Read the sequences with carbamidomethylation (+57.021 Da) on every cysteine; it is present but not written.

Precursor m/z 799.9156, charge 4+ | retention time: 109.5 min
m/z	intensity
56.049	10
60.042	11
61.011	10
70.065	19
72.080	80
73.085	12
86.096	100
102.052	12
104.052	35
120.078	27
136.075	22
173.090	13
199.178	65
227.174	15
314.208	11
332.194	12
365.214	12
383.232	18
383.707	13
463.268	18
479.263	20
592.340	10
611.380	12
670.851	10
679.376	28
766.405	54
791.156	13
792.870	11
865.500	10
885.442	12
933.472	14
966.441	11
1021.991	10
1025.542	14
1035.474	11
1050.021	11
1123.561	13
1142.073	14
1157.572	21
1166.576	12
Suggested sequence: IISSPLTMASFGDVLHVPSYESVSSLFNAK (prob. 0.90)
Theoretical neutral mass: 3195.6162 Da
Matched intensity: 73%
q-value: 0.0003
Identified fragments: 332.194 (y3 +NAK); 479.263 (y4 +F); 592.340 (y5 +L); 679.376 (y6 +S); 766.405 (y7 +S); 383.707 (y7(2+)); 1142.073 (y21(2+)); 227.174 (b2 +II); 314.208 (b3 +S); 611.380 (b6 +SPL); 1166.576 (b22(2+)); 383.232 (b4-H2O); 1157.572 (b22-H2O(2+)); 199.178 (a2); 70.065 (immonium P); 72.080 (immonium V); 86.096 (immonium L/I); 104.052 (immonium M); 120.078 (immonium F); 136.075 (immonium Y); 73.085 (immonium V M+1)

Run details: Material from Morus alba was analysed. Sample details: material: suspension culture cells; extract: total protein, phenol extraction, tryptic digest; treatment: control (unelicited); time: 72 h. Cleavage enzyme: trypsin. The peptide ions were fragmented by CID; the mass spectrometer was 6550 iFunnel Q-TOF LC/MS.